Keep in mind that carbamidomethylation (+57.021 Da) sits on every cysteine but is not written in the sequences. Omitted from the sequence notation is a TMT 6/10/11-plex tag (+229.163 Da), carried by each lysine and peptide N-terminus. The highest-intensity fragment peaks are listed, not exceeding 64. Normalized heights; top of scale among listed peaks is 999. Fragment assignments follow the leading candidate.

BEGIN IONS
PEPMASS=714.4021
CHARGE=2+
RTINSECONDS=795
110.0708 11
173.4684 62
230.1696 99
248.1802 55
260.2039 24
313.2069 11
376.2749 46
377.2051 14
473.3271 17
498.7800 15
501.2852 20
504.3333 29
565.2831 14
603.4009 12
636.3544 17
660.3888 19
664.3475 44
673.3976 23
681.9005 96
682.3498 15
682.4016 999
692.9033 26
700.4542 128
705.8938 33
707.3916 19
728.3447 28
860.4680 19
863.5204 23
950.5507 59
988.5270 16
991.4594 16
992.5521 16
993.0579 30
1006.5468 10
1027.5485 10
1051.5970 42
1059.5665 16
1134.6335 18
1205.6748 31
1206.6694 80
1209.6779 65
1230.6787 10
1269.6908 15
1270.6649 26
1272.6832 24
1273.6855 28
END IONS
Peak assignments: 376.2749 y1+ +K, 504.3333 y2+ +Q, 603.4009 y3+ +V, 700.4542 y4+ +P, 863.5204 y5+ +Y, 950.5507 y6+ +S, 1051.5970 y7+ +T, 377.2051 b1+ +M(ox), 565.2831 b3+ +TS, 728.3447 b4+ +Y, 501.2852 b3-CH4SO+, 664.3475 b4-CH4SO+, 860.4680 b6-CH4SO+, 988.5270 b7-CH4SO+, 682.4016 prec-CH4SO++, 705.8938 prec-NH3++, 230.1696 intact tag
Top candidate: M(ox)TSYPVQK
Assignment confidence: confident, 99%
Close rivals: -
Mods: oxidation on M1
Formula: C58[13C]8H108N12[15N]2O18S
Calculated mass: 1426.7896 Da
Share of listed intensity explained: 67%
Bond coverage: 7 of 7
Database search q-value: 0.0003
Protein: Peptide-methionine (R)-S-oxide reductase (CTHT_0044150, G0S911)
Organism: Chaetomium thermophilum
Residues whose order the peaks leave open: none

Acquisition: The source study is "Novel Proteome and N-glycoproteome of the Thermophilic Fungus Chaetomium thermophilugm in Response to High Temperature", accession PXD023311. The biological source of the sample is Thermochaetoides thermophila. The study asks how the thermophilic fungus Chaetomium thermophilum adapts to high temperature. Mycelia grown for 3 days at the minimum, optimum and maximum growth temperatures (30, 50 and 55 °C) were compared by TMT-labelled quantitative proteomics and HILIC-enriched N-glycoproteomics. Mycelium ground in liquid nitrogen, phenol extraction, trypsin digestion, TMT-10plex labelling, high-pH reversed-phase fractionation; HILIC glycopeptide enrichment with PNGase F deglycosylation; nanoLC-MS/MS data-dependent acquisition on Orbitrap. Peptides were produced with trypsin as the protease. Fragment spectra were generated by HCD and measured on Q Exactive Plus.